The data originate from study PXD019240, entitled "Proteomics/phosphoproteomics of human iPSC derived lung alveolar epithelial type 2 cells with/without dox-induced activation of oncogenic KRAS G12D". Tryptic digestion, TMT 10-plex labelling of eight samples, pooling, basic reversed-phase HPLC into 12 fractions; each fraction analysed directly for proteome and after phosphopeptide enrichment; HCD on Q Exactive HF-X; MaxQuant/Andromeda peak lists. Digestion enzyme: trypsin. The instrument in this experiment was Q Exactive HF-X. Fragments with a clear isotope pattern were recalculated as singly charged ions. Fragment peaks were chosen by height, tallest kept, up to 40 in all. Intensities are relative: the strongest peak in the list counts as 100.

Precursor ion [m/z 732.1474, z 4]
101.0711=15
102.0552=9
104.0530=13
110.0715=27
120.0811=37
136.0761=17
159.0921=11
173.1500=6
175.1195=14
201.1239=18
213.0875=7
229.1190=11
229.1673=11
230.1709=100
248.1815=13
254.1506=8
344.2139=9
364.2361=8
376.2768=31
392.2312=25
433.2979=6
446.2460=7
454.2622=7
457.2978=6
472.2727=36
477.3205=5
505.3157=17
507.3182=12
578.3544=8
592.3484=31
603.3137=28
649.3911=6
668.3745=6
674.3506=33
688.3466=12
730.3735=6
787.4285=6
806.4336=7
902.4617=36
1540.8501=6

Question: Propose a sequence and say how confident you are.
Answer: {"(+229.16)-NQMALDLEQLLNHREELAAMK(+229.16)": 0.99}

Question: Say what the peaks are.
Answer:
mz,ion
101.0711,imm. Q
102.0552,imm. E
104.0530,imm. M
110.0715,imm. H
230.1709,whole tag
344.2139,b1
376.2768,y1
454.2622,b2-H2O
472.2727,b2
507.3182,y2
578.3544,y3
603.3137,b3
649.3911,y4
674.3506,b4
787.4285,b5
902.4617,b6
1540.8501,y11

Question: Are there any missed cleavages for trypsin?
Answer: The number of missed sites is 1: after R14.

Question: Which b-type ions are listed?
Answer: b1, b2, b3, b4, b5 and b6.

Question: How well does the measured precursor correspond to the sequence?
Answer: The computed m/z is 732.1477; the error is therefore -0.4 ppm.

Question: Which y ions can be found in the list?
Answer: y1, y2, y3, y4 and y11.